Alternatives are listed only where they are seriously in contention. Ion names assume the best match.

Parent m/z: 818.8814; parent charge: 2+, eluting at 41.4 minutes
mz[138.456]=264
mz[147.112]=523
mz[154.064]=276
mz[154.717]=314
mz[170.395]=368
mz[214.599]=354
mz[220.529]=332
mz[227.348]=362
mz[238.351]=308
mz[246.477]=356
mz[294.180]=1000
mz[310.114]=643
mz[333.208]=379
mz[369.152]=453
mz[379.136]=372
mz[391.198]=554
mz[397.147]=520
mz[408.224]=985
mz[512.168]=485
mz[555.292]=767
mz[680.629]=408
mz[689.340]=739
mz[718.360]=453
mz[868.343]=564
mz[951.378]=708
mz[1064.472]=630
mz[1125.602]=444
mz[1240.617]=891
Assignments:
- 147.112: y(1) +K
- 294.180: y(2) +F
- 408.224: y(3) +N
- 555.292: y(4) +F
- 1125.602: y(9)
- 1240.617: y(10) +D
- 689.340: y(11)++ +H
- 397.147: b(4)
- 512.168: b(5) +D
- 868.343: b(8) +ENL
- 391.198: y(3)-NH3
- 379.136: b(4)-H2O
- 951.378: b(9)-H2O
- 1064.472: b(10)-H2O
- 369.152: a(4)
- 310.114: internal N(deam)GH
Best hit: SN(deam)GHDENLTLFNFK
Chance of being right: 95%
Not ruled out: none
Calculated mass: 1635.7529 Da
Precursor error: -2.8 ppm
Bonds covered: 8 of 13
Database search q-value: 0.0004
Order not shown by the fragments: S1-G3, E6-L8, T9-L10

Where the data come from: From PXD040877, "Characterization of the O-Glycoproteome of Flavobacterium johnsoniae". The biological source of the sample is Flavobacterium johnsoniae UW101. The sample: strain: UW101; extract: SDS-PAGE gel bands, trypsin digest. Cleaved with trypsin. MS used: Orbitrap Fusion Lumos.